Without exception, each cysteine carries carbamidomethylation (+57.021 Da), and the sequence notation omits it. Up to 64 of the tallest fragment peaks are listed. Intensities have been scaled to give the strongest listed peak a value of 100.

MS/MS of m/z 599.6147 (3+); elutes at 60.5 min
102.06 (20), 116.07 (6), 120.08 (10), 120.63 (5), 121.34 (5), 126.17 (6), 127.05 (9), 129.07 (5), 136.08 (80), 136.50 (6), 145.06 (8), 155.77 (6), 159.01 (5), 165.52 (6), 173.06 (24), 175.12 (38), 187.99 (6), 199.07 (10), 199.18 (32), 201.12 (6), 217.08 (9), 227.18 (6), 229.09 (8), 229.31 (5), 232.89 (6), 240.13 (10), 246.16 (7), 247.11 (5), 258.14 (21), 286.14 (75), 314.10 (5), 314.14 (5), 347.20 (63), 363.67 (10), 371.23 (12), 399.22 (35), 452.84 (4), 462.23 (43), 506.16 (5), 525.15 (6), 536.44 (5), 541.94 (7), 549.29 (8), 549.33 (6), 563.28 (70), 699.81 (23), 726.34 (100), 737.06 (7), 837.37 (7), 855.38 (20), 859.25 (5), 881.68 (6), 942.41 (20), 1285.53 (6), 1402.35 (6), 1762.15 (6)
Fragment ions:
  102.06 imm(E)
  136.08 imm(Y)
  145.06 a2
  173.06 b2
  175.12 y1
  199.07 int SE-H2O
  199.18 int II-CO
  217.08 int SE
  227.18 int II
  229.09 int GGN
  246.16 y2
  258.14 a3
  286.14 b3
  347.20 y3
  363.67 y6^2
  371.23 a4
  399.22 b4
  462.23 y4
  563.28 y5
  699.81 y13^2
  726.34 y6
  837.37 y7-H2O
  855.38 y7
  942.41 y8
  1285.53 y12
Putative IDs: {"GDIIIDGGNSEYTDTAR": "99%"}
Modifications: none; Chemical formula: C74H117N21O31; Monoisotopic mass: 1795.8224 Da; From protein: 6-phosphogluconate dehydrogenase, decarboxylating (Bm13964, A0A1I9G2L1); Organism: Brugia malayi; Precursor neutral mass: 1795.822 Da

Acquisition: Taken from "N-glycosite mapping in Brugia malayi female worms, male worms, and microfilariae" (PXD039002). Species sampled: Brugia malayi. Sample details: material: whole worms; time: adult female; treatment: PNGase F deglycosylation in 18O water; extract: total tryptic peptides (no enrichment). Enzymatic digestion was performed using trypsin. The measurements used Q Exactive as the mass spectrometer and HCD for fragmentation.